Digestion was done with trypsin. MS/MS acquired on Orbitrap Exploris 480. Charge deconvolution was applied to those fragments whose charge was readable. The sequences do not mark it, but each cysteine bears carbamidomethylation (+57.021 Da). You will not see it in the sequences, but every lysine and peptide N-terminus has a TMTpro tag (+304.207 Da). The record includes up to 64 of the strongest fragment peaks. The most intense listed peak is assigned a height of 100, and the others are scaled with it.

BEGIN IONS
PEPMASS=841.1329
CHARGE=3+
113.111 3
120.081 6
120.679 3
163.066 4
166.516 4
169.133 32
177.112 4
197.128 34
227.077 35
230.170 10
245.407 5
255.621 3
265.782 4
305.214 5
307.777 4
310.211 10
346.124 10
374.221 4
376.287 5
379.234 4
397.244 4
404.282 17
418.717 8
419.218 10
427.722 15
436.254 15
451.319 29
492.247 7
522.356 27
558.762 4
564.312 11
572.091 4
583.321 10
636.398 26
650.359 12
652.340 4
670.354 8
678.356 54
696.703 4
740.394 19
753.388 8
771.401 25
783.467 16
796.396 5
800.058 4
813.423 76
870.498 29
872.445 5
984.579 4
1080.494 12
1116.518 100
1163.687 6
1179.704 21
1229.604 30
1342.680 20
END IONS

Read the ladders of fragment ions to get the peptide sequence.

The precursor, m/z 841.1329 with charge state 3+, has neutral mass 2520.377 Da.

y ions: C-terminus first, starting mass water plus a proton (19.018):
y1 451.319: +432.301 = K(+304.21)
y2 522.356: +71.037 = A
y3 636.398: +114.042 = N
y4 783.467: +147.069 = F
y5 870.498: +87.031 = S
y ion 1179.704: +309.206 = a gap, left open
Delta (MH+ - last y): 1341.68 = a gap, left open

b ladder, read from the N-terminal end, beginning with a proton (1.007):
b1 436.254: +435.247 = M with the terminal +304.21
b2 583.321: +147.067 = F
b3 670.354: +87.033 = S
b4 771.401: +101.047 = T
b5 872.445: +101.044 = T
b7 1116.518: +244.073 = a gap (could be D + E, or M(+15.99) + P, in either order)
b8 1229.604: +113.086 = L/I
b9 1342.680: +113.076 = L/I

The steps fix MFSTT[244.073]LL[309.206]SFNAK, where a mass stands for residues that they leave open. Each L may be isoleucine.

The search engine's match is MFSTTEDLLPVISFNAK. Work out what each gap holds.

ED accounts for the 244.073 gap (calc. 244.070).
PVI accounts for the 309.206 gap (calc. 309.205).
Whole peptide: calculated 2520.379 Da, measured 2520.377.

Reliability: 99%
Peaks accounted for:
imm. F	120.081
internal-PV-CO	169.133
internal-PV	197.128
intact tag	305.214
internal-LPV	310.211
internal-TED	346.124
internal-PVIS	397.244
b1	436.254
y1	451.319
y2	522.356
b2	583.321
y3	636.398
b3-H2O	652.340
b3	670.354
b4-H2O	753.388
b4	771.401
y4	783.467
y5	870.498
b5	872.445
b7	1116.518
y8	1179.704
b8	1229.604
b9	1342.680